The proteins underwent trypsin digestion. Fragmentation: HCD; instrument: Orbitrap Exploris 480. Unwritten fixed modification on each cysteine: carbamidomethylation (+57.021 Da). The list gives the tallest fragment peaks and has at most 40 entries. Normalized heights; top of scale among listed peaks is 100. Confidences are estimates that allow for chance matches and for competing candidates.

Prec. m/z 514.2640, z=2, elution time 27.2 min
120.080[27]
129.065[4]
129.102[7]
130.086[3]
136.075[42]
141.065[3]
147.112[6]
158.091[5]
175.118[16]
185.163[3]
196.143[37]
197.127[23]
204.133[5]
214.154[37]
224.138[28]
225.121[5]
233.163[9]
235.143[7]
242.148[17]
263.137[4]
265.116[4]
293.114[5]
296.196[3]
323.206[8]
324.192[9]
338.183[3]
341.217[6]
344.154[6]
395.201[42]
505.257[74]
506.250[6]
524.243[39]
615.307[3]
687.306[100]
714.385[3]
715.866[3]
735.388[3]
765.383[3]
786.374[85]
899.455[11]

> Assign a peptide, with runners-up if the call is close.
QLVYEGYR
Confidence: 0.99
Also possible: none found

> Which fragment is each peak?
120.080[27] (?)
129.065[4] (?)
129.102[7] (?)
130.086[3] (?)
136.075[42] (imm Y)
141.065[3] (?)
147.112[6] (?)
158.091[5] (y1-NH3)
175.118[16] (y1)
185.163[3] (?)
196.143[37] (?)
197.127[23] (?)
204.133[5] (?)
214.154[37] (a2)
224.138[28] (b2-H2O)
225.121[5] (b2-NH3)
233.163[9] (?)
235.143[7] (int. VY-CO)
242.148[17] (b2)
263.137[4] (int. VY)
265.116[4] (int. YE-CO)
293.114[5] (int. YE)
296.196[3] (?)
323.206[8] (b3-H2O)
324.192[9] (b3-NH3)
338.183[3] (y2)
341.217[6] (b3)
344.154[6] (y5^2)
395.201[42] (y3)
505.257[74] (parent-H2O^2)
506.250[6] (?)
524.243[39] (y4)
615.307[3] (b5-H2O)
687.306[100] (y5)
714.385[3] (?)
715.866[3] (?)
735.388[3] (?)
765.383[3] (?)
786.374[85] (y6)
899.455[11] (y7)